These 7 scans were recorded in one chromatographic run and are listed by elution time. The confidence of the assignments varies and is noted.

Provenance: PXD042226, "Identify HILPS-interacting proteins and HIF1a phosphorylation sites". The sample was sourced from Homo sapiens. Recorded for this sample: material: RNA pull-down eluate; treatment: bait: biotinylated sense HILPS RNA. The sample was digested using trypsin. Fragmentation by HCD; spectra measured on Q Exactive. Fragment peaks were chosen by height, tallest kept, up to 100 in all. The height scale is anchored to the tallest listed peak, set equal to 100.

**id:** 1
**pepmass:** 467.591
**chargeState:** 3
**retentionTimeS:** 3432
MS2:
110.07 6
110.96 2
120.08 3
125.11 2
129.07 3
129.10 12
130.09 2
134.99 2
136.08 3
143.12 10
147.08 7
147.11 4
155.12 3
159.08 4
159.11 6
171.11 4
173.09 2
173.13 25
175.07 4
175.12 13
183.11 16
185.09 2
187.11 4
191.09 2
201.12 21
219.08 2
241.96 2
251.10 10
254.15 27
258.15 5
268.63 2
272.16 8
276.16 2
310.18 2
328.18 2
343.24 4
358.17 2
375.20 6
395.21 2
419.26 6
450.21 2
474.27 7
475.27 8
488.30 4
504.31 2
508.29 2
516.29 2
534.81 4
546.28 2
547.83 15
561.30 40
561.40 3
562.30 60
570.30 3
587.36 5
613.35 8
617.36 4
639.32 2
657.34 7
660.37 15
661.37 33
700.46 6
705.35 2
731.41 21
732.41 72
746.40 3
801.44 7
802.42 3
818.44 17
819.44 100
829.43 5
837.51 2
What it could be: {"SSMSGLHLVKQGR isolated at M+1": "strong, 90%"}
Interpreted peaks: y10(2+) = 547.83, y1 = 175.12, y11(2+) = 613.35, a2 = 147.08, imm H = 110.07, y7(2+) = 419.26, y6 = 700.46, y5 = 587.36, y4 = 488.30, b2 = 175.07, y9(2+) = 504.31, y7 = 837.51

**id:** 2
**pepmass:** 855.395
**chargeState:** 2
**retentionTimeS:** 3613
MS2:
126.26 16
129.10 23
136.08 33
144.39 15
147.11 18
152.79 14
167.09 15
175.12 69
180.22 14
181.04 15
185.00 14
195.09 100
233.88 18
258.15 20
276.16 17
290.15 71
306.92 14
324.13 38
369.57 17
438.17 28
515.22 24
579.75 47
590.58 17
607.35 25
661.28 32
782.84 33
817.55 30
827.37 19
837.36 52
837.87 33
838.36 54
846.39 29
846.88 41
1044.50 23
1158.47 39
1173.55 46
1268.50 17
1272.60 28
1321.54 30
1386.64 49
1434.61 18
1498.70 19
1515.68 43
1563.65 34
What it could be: {"GHENVEAAQAEYIEK plus a sodium ion in place of a proton (+21.982 Da), site not determined": "strong, 90%"}
Interpreted peaks: b2 = 195.09, y12 = 1386.64, b11(2+) = 579.75, y10 = 1173.55, y13 = 1515.68, prec-NH3(2+) = 846.88, b11 = 1158.47, b3 = 324.13, b14 = 1563.65, imm Y = 136.08, b12(2+) = 661.28, b12 = 1321.54, prec-H2O(2+) = 846.39, y11 = 1272.60, b4 = 438.17, y9 = 1044.50, y1-H2O = 129.10, y2-H2O = 258.15, b13 = 1434.61, y1 = 147.11, y2 = 276.16, a2 = 167.09

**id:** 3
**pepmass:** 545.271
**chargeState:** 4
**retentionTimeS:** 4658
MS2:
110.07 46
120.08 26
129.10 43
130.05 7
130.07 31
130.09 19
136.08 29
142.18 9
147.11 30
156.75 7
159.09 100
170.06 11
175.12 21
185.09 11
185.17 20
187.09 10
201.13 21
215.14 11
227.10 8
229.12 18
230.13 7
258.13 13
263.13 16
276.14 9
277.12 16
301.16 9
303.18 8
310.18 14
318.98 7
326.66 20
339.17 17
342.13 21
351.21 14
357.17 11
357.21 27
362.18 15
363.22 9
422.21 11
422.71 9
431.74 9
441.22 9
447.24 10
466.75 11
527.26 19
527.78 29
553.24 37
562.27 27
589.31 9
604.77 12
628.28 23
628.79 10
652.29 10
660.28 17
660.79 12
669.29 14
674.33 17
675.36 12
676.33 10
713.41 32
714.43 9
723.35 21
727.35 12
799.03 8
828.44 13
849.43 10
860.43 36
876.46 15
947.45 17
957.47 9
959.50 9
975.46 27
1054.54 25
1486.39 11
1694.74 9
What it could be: {"HMFHVAWVDPEDPHKGFK isolated at M+1": "very strong, 99%"}
Interpreted peaks: imm W = 159.09, imm H = 110.07, y1-H2O = 129.10, b4 = 553.24, y6 = 713.41, y1 = 147.11, y9(2+) = 527.78, b9(2+) = 562.27, y6(2+) = 357.21, imm F = 120.08, y9 = 1054.54, b6 = 723.35, internal DPE = 342.13, b5(2+) = 326.66, y1-NH3 = 130.09, b4(2+) = 277.12, b6(2+) = 362.18, y3 = 351.21, y7 = 828.44, b5 = 652.29, internal PHK = 363.22, y15(4+) = 441.22

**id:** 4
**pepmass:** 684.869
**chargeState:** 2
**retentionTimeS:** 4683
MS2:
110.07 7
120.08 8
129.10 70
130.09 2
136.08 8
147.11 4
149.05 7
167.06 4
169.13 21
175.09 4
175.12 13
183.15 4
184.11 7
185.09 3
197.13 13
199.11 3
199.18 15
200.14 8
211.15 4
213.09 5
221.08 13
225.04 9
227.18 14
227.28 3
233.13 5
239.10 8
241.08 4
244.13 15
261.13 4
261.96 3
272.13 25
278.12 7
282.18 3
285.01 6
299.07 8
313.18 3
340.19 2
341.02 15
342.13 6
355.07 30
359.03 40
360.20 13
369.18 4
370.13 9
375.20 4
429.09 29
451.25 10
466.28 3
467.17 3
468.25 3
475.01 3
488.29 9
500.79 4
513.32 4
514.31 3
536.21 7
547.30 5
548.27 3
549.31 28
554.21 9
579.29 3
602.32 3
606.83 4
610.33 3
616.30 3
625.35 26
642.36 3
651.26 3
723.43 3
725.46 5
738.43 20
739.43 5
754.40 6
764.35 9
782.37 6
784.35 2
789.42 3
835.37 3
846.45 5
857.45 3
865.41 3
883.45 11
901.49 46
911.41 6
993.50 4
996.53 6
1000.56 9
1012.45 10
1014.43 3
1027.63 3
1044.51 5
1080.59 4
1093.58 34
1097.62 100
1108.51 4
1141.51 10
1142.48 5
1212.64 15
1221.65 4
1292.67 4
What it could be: {"(cam)-VDPVYIHLAER": "moderate, 75%"}
Interpreted peaks: y9 = 1097.62, a1 = 129.10, y7 = 901.49, y9(2+) = 549.31, y5 = 625.35, b2 = 272.13, internal PV-CO = 169.13, y6 = 738.43, y10 = 1212.64, a2 = 244.13, internal PVY = 360.20, y1 = 175.12, internal PV = 197.13, y7(2+) = 451.25, y8 = 1000.56, y4 = 488.29, imm Y = 136.08, imm H = 110.07, internal DP = 213.09, y8(2+) = 500.79, y3 = 375.20, y9-NH3 = 1080.59, b3 = 369.18, y10(2+) = 606.83, y5(2+) = 313.18, b4 = 468.25, internal PVYIH = 610.33, internal DP-CO = 185.09

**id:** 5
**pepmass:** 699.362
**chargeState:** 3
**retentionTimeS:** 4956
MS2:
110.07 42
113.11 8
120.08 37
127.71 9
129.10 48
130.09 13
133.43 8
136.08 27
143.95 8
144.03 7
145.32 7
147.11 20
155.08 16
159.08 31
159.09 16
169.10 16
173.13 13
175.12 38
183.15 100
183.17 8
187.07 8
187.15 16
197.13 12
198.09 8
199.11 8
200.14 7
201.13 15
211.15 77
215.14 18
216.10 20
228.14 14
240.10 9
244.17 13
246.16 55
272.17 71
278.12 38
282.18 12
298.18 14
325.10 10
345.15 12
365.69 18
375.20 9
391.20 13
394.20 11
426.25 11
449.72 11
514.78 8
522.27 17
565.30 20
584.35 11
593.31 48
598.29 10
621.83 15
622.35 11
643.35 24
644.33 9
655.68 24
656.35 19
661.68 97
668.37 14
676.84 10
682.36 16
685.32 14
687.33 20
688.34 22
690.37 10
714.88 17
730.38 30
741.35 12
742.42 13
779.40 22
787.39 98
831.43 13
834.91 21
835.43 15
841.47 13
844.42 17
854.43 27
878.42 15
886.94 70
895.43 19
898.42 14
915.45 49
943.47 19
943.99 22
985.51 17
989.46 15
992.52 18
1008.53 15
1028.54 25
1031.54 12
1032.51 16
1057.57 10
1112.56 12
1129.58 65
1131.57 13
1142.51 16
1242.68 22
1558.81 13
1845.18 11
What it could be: {"IPLSQEE(cam)ITLQGHAFEAR": "very weak, 35%"}
Interpreted peaks: a2 = 183.15, y7 = 787.39, y17(3+) = 661.68, b2 = 211.15, y15(2+) = 886.94, y10 = 1129.58, y2 = 246.16, y8 = 915.45, y5 = 593.31, imm H = 110.07, y1 = 175.12, imm F = 120.08, y6 = 730.38, b7 = 854.43, y9 = 1028.54, y11 = 1242.68, y13(2+) = 779.40, y14-NH3(2+) = 834.91, internal SQ = 216.10, y10(2+) = 565.30, y16(2+) = 943.47, y6(2+) = 365.69, internal IT = 215.14, y4 = 522.27, internal IT-CO = 187.15, internal LS = 201.13, y15-NH3(2+) = 878.42, y11(2+) = 621.83, y8-NH3 = 898.42, internal PLS = 298.18, b6 = 668.37, internal LS-CO = 173.13, y10-NH3 = 1112.56, internal SQE = 345.15, internal IT-H2O = 197.13, y7(2+) = 394.20, y8-NH3(2+) = 449.72, y3 = 375.20, y9(2+) = 514.78, internal SQ-H2O = 198.09

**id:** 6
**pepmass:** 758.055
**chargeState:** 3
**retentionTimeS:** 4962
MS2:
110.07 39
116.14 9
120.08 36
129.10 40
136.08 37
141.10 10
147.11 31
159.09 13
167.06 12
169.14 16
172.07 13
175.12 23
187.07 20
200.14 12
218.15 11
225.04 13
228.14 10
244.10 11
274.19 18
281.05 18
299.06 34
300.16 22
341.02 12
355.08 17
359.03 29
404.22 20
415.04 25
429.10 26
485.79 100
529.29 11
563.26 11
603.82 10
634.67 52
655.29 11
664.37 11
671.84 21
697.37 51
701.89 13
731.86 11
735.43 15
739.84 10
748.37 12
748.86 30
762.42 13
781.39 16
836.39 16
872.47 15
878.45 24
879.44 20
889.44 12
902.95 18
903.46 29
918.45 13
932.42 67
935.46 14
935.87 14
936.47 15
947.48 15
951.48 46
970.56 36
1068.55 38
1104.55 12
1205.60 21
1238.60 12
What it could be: {"DALAPPQAN(deam)GGPPDPGFLRPQR": "moderate, 80%", "DALAPPQ(deam)ANGGPPDPGFLRPQR": "very weak, 5%"}
Interpreted peaks for the leading candidate: y8(2+) = 485.79, y13(2+) = 697.37, y18(2+) = 951.48, y9-NH3 = 1068.55, imm F = 120.08, y8 = 970.56, y17(2+)+i = 903.46, y1 = 175.12, b3 = 300.16, b9 = 879.44, b2 = 187.07, y17(2+) = 902.95, y15-H2O(2+) = 781.39, b10-H2O = 918.45, internal AN(deam)G = 244.10

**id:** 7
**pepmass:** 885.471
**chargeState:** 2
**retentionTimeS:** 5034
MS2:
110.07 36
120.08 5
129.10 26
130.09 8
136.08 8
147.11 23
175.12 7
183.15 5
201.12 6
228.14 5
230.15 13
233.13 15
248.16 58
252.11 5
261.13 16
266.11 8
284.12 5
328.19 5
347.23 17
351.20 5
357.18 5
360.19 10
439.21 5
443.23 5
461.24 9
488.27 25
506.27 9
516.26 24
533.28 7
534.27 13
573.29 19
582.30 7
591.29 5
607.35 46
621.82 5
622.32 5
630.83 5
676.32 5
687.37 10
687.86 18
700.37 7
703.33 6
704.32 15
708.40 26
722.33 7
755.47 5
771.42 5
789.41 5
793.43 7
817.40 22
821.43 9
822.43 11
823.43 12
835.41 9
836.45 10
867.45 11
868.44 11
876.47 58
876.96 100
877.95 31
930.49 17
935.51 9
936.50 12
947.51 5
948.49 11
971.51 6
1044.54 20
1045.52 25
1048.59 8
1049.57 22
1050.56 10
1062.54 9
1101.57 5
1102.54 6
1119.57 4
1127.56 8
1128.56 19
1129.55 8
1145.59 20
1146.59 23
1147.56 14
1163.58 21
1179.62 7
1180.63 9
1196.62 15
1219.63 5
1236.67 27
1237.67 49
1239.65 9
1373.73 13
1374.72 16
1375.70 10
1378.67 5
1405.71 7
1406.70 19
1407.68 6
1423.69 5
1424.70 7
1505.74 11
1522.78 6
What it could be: {"Q(deam)GPLHGMLINTPYVTK": "strong, 90%"}
Interpreted peaks: prec-NH3(2+) = 876.96, prec-H2O(2+) = 876.47, y2 = 248.16, y5 = 607.35, imm H = 110.07, y11 = 1236.67, y1-H2O = 129.10, y6 = 708.40, b10-NH3 = 1045.52, b5-H2O = 516.26, b11-H2O+i = 1146.59, y1 = 147.11, b8-H2O = 817.40, b11 = 1163.58, b11-H2O = 1145.59, b10-H2O = 1044.54, b11-H2O(2+) = 573.29, b13-NH3 = 1406.70, y3 = 347.23, b9-H2O = 930.49, internal PY = 261.13, b7-H2O = 704.32, internal PY-CO = 233.13, y12 = 1373.73, y2-H2O = 230.15, b5 = 534.27, y7 = 822.43, b9 = 948.49, b14-NH3 = 1505.74, internal PYV = 360.19, y12(2+) = 687.37, y8 = 935.51, internal TPYV = 461.24, a5 = 506.27, b8 = 835.41, y10+i = 1180.63, b10 = 1062.54, b3-H2O = 266.11, imm Y = 136.08, y9 = 1048.59, y1-NH3 = 130.09, b13-H2O = 1405.71, b13+i = 1424.70, y10 = 1179.62, b7 = 722.33, b11(2+) = 582.30, internal VT = 201.12, b14 = 1522.78, b12-H2O(2+)+i = 622.32, y11-NH3 = 1219.63, b6 = 591.29, b12-H2O(2+) = 621.82, b3 = 284.12, b12(2+) = 630.83, b13 = 1423.69, internal IN = 228.14